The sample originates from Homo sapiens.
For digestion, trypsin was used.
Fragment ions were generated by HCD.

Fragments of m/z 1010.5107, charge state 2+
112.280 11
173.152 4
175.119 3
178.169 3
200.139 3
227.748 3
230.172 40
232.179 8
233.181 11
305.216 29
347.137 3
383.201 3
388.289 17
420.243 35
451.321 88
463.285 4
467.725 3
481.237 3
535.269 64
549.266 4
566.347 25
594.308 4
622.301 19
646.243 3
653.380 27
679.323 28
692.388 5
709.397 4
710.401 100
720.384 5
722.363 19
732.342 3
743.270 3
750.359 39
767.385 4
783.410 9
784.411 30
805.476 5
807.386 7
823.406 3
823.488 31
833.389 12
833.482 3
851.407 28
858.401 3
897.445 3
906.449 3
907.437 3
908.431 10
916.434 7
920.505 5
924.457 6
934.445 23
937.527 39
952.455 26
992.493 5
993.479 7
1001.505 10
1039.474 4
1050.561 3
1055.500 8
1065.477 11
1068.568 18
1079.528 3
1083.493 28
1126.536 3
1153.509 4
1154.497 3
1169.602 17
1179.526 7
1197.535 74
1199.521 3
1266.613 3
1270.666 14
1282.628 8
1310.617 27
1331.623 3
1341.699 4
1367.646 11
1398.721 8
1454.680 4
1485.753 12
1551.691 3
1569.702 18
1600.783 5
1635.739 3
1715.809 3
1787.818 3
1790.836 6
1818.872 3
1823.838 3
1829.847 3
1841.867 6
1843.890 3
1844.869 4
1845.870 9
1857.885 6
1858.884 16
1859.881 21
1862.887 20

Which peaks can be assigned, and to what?
- y1, 451.321
- y2, 566.347
- y3, 653.380
- y4, 710.401
- y5, 823.488
- y6, 937.527
- y7, 1068.568
- y9, 1270.666
- y10, 1341.699
- y11, 1398.721
- y12, 1485.753
- y13, 1600.783
- b1, 420.243
- b2, 535.269
- b3, 622.301
- b4, 679.323
- b5, 750.359
- b6, 851.407
- b7, 952.455
- b8, 1083.493
- b9, 1197.535
- b10, 1310.617
- b11, 1367.646
- b12, 1454.680
- b13, 1569.702
- y4-H2O, 692.388
- y5-H2O, 805.476
- y6-NH3, 920.505
- y7-H2O, 1050.561
- b5-H2O, 732.342
- b6-H2O, 833.389
- b7-H2O, 934.445
- b8-H2O, 1065.477
- b9-H2O, 1179.526
- b13-H2O, 1551.691
- a3, 594.308
- a5, 722.363
- a7, 924.457
- a8, 1055.500
- a10, 1282.628
- parent-H2O^2+, 1001.505
- internal-TMN, 347.137
- intact tag, 305.216

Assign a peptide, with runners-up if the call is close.
1. (tmtpro)-DDSGATTMNIGSDK(tmtpro) (prob. 0.99)

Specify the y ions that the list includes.
y1, y2, y3, y4, y5, y6, y7, y9, y10, y11, y12 and y13.

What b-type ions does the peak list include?
b1, b2, b3, b4, b5, b6, b7, b8, b9, b10, b11, b12 and b13.

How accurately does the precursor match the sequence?
Theory gives m/z 1010.5111; the error is then -0.4 ppm.